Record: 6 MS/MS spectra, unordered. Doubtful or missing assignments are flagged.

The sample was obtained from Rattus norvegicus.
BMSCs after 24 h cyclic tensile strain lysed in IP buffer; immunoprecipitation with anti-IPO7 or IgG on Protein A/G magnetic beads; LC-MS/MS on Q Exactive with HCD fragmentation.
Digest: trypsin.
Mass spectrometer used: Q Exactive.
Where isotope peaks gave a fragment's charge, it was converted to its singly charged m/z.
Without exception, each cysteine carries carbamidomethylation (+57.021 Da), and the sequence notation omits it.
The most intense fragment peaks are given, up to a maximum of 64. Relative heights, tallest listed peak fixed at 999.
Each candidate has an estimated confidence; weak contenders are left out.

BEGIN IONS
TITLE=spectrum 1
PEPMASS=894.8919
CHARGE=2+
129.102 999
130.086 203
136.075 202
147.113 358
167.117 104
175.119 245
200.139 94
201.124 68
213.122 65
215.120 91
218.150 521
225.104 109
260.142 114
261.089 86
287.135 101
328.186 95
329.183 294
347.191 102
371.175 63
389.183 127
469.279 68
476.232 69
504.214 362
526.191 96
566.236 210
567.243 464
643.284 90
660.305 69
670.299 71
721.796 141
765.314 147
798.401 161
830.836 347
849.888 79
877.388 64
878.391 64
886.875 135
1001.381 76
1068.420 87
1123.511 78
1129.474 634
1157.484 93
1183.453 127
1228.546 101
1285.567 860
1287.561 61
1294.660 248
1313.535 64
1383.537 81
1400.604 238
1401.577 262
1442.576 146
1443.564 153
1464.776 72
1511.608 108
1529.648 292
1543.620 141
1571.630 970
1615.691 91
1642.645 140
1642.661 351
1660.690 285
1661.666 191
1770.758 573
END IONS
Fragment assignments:
147.113 → y_1 +K
218.150 → y_2 +A
347.191 → y_3 +E
476.232 → y_4 +E
1129.474 → y_10
1228.546 → y_11 +V
1285.567 → y_12 +G
643.284 → y_12(2+)
1400.604 → y_13 +D
1529.648 → y_14 +E
765.314 → y_14(2+)
1660.690 → y_15 +M
830.836 → y_15(2+)
260.142 → b_2 +KM
389.183 → b_3 +E
504.214 → b_4 +D
660.305 → b_6 +GV
1313.535 → b_12
1442.576 → b_13 +E
721.796 → b_13(2+)
1571.630 → b_14 +E
1642.661 → b_15 +A
129.102 → y_1-H2O
130.086 → y_1-NH3
200.139 → y_2-H2O
201.124 → y_2-NH3
329.183 → y_3-H2O
1511.608 → y_14-H2O
371.175 → b_3-H2O
261.089 → int. ME
526.191 → int. CLE[Cation:Na]T
Call: KMEDGVGCLETAEEAK + a sodium ion in place of a proton (+21.982 Da) (site open), probability 0.90
Protein match: Myosin-9 (Myh9, Q62812)
Location: 1373-1388
Protein's organism: Rattus norvegicus

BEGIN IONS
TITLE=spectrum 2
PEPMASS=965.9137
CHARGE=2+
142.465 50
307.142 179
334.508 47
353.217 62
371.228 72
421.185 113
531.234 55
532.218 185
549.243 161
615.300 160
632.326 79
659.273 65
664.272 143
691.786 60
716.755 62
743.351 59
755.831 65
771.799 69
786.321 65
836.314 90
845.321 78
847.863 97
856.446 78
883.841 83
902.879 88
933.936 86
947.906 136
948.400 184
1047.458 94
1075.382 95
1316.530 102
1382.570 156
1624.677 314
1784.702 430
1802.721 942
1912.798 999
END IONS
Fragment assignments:
307.142 → y_2 +CK
421.185 → y_3 +N
549.243 → y_4 +Q
664.272 → y_5 +D
1075.382 → y_8 +IME[Cation:Ca]
1316.530 → y_10 +QI
845.321 → y_13(2+) +EED
1802.721 → y_14 +L
371.228 → b_3 +KLE
615.300 → b_5 +ED
743.351 → b_6 +Q
856.446 → b_7 +I
1382.570 → b_11
691.786 → b_11(2+)
755.831 → b_12(2+) +Q
1624.677 → b_13 +N
1784.702 → b_14 +C
531.234 → y_4-H2O
532.218 → y_4-NH3
771.799 → y_12-H2O(2+)
836.314 → y_13-H2O(2+)
353.217 → b_3-H2O
883.841 → b_14-H2O(2+)
Call: KLEEDQIIMEDQNCK, carrying a calcium ion in place of two protons (+37.947 Da) at an undetermined site, probability 0.90
Protein match: Myosin-9 (Myh9, Q62812)
Location: 975-989
Protein's organism: Rattus norvegicus

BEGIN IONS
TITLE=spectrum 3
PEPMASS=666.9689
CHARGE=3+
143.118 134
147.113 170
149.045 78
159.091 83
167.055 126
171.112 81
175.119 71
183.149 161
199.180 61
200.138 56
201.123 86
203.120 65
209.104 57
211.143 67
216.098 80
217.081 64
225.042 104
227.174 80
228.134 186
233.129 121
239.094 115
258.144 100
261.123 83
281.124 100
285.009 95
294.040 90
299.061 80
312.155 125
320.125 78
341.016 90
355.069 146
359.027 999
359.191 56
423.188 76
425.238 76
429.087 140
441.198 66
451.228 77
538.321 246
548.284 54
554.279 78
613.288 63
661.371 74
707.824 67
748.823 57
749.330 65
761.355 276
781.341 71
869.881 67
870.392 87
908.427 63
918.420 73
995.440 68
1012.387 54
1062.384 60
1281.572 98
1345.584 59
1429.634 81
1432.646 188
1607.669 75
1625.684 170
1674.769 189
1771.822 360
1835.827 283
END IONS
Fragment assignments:
147.113 → y_1 +K
423.188 → y_3 +M[Oxidation]E
748.823 → y_12(2+)
1625.684 → y_13 +E
869.881 → y_14(2+) +I
1835.827 → y_15 +P
918.420 → y_15(2+)
261.123 → b_2 +YP
258.144 → y_2-H2O
359.191 → y_3-CH4SO
1432.646 → y_12-CH4SO
1607.669 → y_13-H2O
1674.769 → y_14-CH4SO
1771.822 → y_15-CH4SO
233.129 → a_2
159.091 → immonium W
749.330 → y_12(2+) M+1
Call: YPIEHGIITNWDDM[Oxidation]EK + a sodium ion in place of a proton (+21.982 Da) (site open), probability 0.40

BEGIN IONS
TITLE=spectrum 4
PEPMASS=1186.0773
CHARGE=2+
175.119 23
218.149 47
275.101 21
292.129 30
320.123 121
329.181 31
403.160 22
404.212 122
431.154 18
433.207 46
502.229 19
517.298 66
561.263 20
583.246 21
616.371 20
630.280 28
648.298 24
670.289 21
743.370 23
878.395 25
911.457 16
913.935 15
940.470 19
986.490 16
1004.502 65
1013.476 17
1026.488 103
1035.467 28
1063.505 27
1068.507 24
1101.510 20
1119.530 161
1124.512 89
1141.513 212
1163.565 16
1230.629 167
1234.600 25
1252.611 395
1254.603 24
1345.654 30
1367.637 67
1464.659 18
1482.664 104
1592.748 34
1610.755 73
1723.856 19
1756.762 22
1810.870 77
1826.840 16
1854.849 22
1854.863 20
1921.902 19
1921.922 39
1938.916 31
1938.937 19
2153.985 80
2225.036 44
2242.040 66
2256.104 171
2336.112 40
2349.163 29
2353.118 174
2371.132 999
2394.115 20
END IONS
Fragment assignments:
175.119 → y_1 +R
1004.502 → y_9
1252.611 → y_11 +FT
648.298 → b_6
1119.530 → b_10
1367.637 → b_12 +FT
1610.755 → b_15 +VSG
1723.856 → b_16 +L
986.490 → y_9-H2O
1234.600 → y_11-H2O
630.280 → b_6-H2O
743.370 → b_7-H2O
1101.510 → b_10-H2O
1592.748 → b_15-H2O
2371.132 → precursor
Call: [Formyl]-ASFTNVIETQFTVSGLTEDQR, probability 0.30; alternatively ASFT[Formyl]NVIETQFTVSGLTEDQR, probability 0.05

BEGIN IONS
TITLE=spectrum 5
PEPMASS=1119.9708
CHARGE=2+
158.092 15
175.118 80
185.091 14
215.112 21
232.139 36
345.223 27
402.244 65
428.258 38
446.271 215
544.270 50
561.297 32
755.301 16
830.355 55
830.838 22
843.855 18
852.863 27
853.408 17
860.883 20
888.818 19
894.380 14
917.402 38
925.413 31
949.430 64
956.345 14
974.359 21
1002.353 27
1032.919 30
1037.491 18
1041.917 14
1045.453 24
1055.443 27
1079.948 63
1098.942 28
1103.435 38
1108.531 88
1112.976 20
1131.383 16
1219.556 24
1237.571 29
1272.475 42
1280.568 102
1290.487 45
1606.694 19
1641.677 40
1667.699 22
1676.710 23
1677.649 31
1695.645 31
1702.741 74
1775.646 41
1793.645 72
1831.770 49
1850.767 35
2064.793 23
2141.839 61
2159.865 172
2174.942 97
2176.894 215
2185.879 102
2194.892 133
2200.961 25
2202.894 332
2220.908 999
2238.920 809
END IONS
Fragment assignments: none made
Call: no reliable match

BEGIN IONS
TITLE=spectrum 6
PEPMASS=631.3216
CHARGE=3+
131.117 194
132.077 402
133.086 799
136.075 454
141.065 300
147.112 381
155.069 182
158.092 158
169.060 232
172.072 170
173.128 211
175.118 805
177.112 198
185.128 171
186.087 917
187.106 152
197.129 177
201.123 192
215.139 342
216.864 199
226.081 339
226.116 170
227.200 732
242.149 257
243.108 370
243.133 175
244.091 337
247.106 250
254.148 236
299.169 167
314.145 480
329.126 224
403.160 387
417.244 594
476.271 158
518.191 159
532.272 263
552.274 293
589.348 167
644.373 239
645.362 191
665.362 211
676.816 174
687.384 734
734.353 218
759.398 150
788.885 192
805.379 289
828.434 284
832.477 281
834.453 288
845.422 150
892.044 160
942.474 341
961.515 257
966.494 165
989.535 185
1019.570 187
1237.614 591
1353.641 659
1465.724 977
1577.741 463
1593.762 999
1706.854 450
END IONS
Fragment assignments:
175.118 → y_1 +R
417.244 → y_3 +LE
644.373 → y_5 +LN
759.398 → y_6 +D
676.816 → y_11(2+)
1465.724 → y_12 +I
1593.762 → y_13 +Q
1706.854 → y_14 +L
186.087 → b_2 +AN
299.169 → b_3 +L
805.379 → b_7
788.885 → y_13-NH3(2+)
845.422 → y_14-NH3(2+)
169.060 → b_2-NH3
158.092 → a_2
Call: ANLQIDQINTDLNLER, carrying a sodium ion in place of a proton (+21.982 Da) at an undetermined site, probability 0.90
Protein match: Myosin-9 (Myh9, Q62812)
Location: 1756-1771
Protein's organism: Rattus norvegicus